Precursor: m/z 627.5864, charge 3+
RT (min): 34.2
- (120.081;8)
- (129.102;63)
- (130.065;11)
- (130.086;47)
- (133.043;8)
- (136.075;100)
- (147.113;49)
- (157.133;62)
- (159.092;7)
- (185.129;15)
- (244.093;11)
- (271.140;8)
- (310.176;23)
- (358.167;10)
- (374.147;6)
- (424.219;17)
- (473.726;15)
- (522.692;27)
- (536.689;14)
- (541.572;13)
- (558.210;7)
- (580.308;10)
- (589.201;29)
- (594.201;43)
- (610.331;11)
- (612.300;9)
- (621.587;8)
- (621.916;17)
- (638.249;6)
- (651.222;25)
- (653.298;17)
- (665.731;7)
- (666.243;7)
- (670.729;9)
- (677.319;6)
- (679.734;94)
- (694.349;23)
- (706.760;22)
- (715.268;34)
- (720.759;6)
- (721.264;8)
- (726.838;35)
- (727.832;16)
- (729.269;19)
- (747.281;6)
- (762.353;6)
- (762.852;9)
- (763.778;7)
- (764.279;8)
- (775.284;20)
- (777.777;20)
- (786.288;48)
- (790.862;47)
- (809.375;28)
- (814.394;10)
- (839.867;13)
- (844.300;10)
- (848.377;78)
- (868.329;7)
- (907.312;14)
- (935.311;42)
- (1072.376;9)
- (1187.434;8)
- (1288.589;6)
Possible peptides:
- C(pyrocam)DSSRWC(cam)HDNGVNYK, 70%
Peaks accounted for: 129.102 y1-H2O+, 130.086 y1-NH3+, 133.043 imm(C(cam)), 136.075 imm(Y), 147.113 y1+, 159.092 imm(W), 271.140 NGV internal, 310.176 y2+, 424.219 y3+, 473.726 y8++, 536.689 b8++, 541.572 y13+++, 580.308 y5+, 589.201 b5+, 594.201 b9++, 621.587 parent-H2O+++, 621.916 parent-NH3+++, 651.222 b10++, 670.729 b11-H2O++, 677.319 y6-NH3+, 679.734 b11++, 694.349 y6+, 720.759 b12-NH3++, 721.264 b12-NH3++ M+1, 729.269 b12++, 747.281 a6+, 775.284 b6+, 777.777 b13-NH3++, 786.288 b13++, 809.375 y7+, 907.312 a7+, 935.311 b7+, 1072.376 b8+

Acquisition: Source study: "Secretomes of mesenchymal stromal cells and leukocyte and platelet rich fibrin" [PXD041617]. Source species: Homo sapiens. Conditioned media (48 h supplement-free culture or L-PRF), 3 kDa ultrafiltration, BCA assay, 10 µg protein trypsin digested; 0.5 µg peptides on Ultimate 3000 nano-LC with Orbitrap Exploris 480, label-free quantitation. The sample: material: L-PRF conditioned medium; extract: conditioned medium, 3 kDa ultrafiltration. Enzyme used for proteolysis: trypsin. How were the ions fragmented? By HCD.